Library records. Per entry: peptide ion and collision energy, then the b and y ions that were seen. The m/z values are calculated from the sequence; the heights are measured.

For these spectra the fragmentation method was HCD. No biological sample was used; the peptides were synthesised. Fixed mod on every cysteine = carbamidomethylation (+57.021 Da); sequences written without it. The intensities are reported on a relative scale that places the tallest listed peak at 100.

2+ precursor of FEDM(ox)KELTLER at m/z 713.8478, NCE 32
175.119[30] [y1] / 277.118[25] [b2] / 304.162[11] [y2] / 392.145[39] [b3] / 417.246[16] [y3] / 444.761[11] [y7(2+)] / 518.279[67] [y8(2+)] / 518.293[67] [y4] / 539.181[6] [b4] / 575.792[37] [y9(2+)] /
631.377[59] [y5] / 640.314[15] [y10(2+)] / 667.276[4] [b5] / 760.420[100] [y6] / 796.318[5] [b6] / 888.515[48] [y7] / 909.402[3] [b7] / 1010.450[1] [b8] / 1035.550[5] [y8] / 1150.577[12] [y9] /
1252.577[1] [b10] / 1279.620[1] [y10]

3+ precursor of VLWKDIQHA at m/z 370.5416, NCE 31
227.114[100] [y2] / 355.172[17] [y3] / 356.193[18] [y6(2+)] / 468.257[30] [y4] / 583.283[62] [y5] / 711.378[72] [y6] / 897.458[15] [y7]

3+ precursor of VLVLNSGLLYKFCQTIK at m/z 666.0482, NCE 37
147.113[23] [y1] / 213.160[100] [b2] / 260.197[13] [y2] / 312.228[13] [b3] / 361.245[5] [y3] / 489.303[7] [y4] / 649.334[17] [y5] / 685.879[5] [y11(2+)] / 729.395[8] [y12(2+)] / 786.416[19] [y13(2+)] /
796.402[33] [y6] / 842.958[14] [y14(2+)] / 892.492[8] [y15(2+)] / 924.497[26] [y7] / 1087.560[29] [y8] / 1200.645[16] [y9] / 1313.729[4] [y10] / 1370.750[8] [y11] / 1457.782[7] [y12]

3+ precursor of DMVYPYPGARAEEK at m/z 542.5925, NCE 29
147.113[5] [y1] / 247.075[86] [b2] / 276.155[7] [y2] / 346.143[32] [b3] / 429.227[48] [y8(2+)] / 509.206[1] [b4] / 510.759[22] [y9(2+)] / 559.285[100] [y10(2+)] / 640.817[84] [y11(2+)] / 690.351[11] [y12(2+)] /
760.395[5] [y7] / 857.448[88] [y8] / 1020.511[12] [y9] / 1117.564[13] [y10]

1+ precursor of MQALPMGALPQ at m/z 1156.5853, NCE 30
244.129[73] [y2] / 260.106[29] [b2] / 331.143[100] [b3] / 357.213[8] [y3] / 444.228[30] [b4] / 541.280[24] [b5] / 672.321[16] [b6] / 713.365[37] [y7] / 729.342[29] [b7] / 800.379[63] [b8] /
913.463[25] [b9]

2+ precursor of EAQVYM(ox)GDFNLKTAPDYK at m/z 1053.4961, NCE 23
147.113[4] [y1] / 310.176[94] [y2] / 329.146[36] [b3] / 425.203[4] [y3] / 428.214[29] [b4] / 522.256[100] [y4] / 591.277[18] [b5] / 593.293[32] [y5] / 694.341[40] [y6] / 738.313[19] [b6] /
758.361[6] [y13(2+)] / 822.436[26] [y7] / 839.893[47] [y14(2+)] / 889.427[42] [y15(2+)] / 898.912[7] [b16(2+)] / 910.361[15] [b8] / 935.520[9] [y8] / 953.456[45] [y16(2+)] / 980.443[14] [b17(2+)] / 988.975[19] [y17(2+)] /
1049.563[13] [y9] / 1057.430[6] [b9] / 1171.472[6] [b10] / 1196.631[39] [y10] / 1284.557[16] [b11] / 1311.658[13] [y11] / 1368.679[53] [y12] / 1412.651[14] [b12] / 1513.699[19] [b13] / 1515.715[35] [y13] /
1584.736[71] [b14] / 1678.778[56] [y14] / 1777.847[10] [y15] / 1796.816[60] [b16]

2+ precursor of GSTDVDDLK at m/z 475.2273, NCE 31
145.061[19] [b2] / 147.113[28] [y1] / 260.197[86] [y2] / 295.163[2] [y5(2+)] / 352.677[2] [y6(2+)] / 361.135[3] [b4] / 375.224[19] [y3] / 403.201[4] [y7(2+)] / 460.204[1] [b5] / 490.251[45] [y4] /
589.319[75] [y5] / 704.346[100] [y6] / 805.394[45] [y7]

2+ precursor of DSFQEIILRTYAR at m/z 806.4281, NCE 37
175.119[51] [y1] / 203.066[9] [b2] / 246.156[6] [y2] / 350.135[7] [b3] / 390.230[2] [y6(2+)] / 409.219[8] [y3] / 446.772[5] [y7(2+)] / 478.193[9] [b4] / 503.314[28] [y8(2+)] / 510.267[19] [y4] /
567.835[5] [y9(2+)] / 607.236[20] [b5] / 631.864[8] [y10(2+)] / 666.368[3] [y5] / 705.399[11] [y11(2+)] / 720.320[6] [b6] / 748.915[100] [y12(2+)] / 779.452[4] [y6] / 892.536[4] [y7] / 1005.620[3] [y8] /
1102.589[4] [b9] / 1134.663[4] [y9] / 1262.722[2] [y10] / 1366.700[3] [b11] / 1437.737[7] [b12]

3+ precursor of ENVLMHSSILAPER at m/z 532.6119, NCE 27
175.119[9] [y1] / 201.111[23] [y3(2+)] / 236.629[9] [y4(2+)] / 244.093[19] [b2] / 293.171[5] [y5(2+)] / 304.162[2] [y2] / 343.161[6] [b3] / 349.713[2] [y6(2+)] / 362.676[1] [b6(2+)] / 401.214[100] [y3] /
449.708[2] [b8(2+)] / 456.245[1] [b4] / 472.251[89] [y4] / 505.275[31] [y9(2+)] / 506.250[2] [b9(2+)] / 562.792[1] [b10(2+)] / 570.795[33] [y10(2+)] / 585.336[90] [y5] / 598.311[1] [b11(2+)] / 627.337[56] [y11(2+)] /
676.871[38] [y12(2+)] / 698.420[9] [y6] / 724.345[1] [b6] / 733.893[9] [y13(2+)] / 785.452[10] [y7] / 811.377[1] [b7] / 872.484[18] [y8] / 898.409[5] [b8] / 1009.543[4] [y9] / 1011.493[6] [b9] /
1124.577[1] [b10] / 1140.583[1] [y10] / 1253.667[1] [y11]

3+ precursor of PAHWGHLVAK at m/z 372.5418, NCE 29
147.113[76] [y1] / 169.097[22] [b2] / 218.150[100] [y2] / 284.184[13] [y5(2+)] / 306.156[21] [b3] / 312.695[3] [y6(2+)] / 317.218[38] [y3] / 343.662[87] [b6(2+)] / 400.204[56] [b7(2+)] / 405.735[4] [y7(2+)] /
430.302[34] [y4] / 449.738[4] [b8(2+)] / 474.264[39] [y8(2+)] / 485.256[3] [b9(2+)] / 492.235[8] [b4] / 509.783[19] [y9(2+)] / 549.257[15] [b5] / 567.361[10] [y5] / 624.383[36] [y6] / 686.316[71] [b6] /
799.400[7] [b7] / 810.462[44] [y7]